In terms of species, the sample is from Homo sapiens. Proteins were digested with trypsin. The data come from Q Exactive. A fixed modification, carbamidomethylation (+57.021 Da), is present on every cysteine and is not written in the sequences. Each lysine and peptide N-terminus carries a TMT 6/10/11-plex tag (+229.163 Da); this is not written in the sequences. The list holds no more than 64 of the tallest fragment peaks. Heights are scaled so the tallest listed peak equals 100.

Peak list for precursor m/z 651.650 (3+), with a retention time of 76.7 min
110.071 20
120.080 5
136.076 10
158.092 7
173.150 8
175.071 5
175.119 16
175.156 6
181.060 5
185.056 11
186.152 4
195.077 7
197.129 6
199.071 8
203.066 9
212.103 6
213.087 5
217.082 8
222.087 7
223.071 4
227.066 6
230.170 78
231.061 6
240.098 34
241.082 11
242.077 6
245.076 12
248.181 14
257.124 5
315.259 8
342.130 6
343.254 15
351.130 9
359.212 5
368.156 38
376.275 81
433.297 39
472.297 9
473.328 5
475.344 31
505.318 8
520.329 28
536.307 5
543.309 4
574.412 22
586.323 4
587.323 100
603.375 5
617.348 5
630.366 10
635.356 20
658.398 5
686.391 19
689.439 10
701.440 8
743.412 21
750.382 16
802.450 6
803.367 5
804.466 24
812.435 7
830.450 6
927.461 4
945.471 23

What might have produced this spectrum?
IEDVGSDEEDDSGK
Match confidence: almost certain, 99%

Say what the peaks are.
376.275 y1; 433.297 y2; 520.329 y3; 635.356 y4; 750.382 y5; 343.254 b1; 472.297 b2; 587.323 b3; 686.391 b4; 743.412 b5; 830.450 b6; 945.471 b7; 617.348 y4-H2O; 812.435 b6-H2O; 927.461 b7-H2O; 315.259 a1; 658.398 a4; 802.450 a6; 175.071 int SD-CO; 185.056 int SD-H2O; 203.066 int SD; 217.082 int ED-CO; 227.066 int ED-H2O; 231.061 int DD; 245.076 int ED; 230.170 cleaved tag

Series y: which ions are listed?
y1, y2, y3, y4 and y5.

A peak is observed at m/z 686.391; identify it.
The signal at m/z 686.391 corresponds to b4, namely the first 4 residues (IEDV), charge 1+.

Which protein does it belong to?
Heat shock protein HSP 90-beta (HSP90AB1, P08238), residues 250 to 263 (shared; other genes: 1).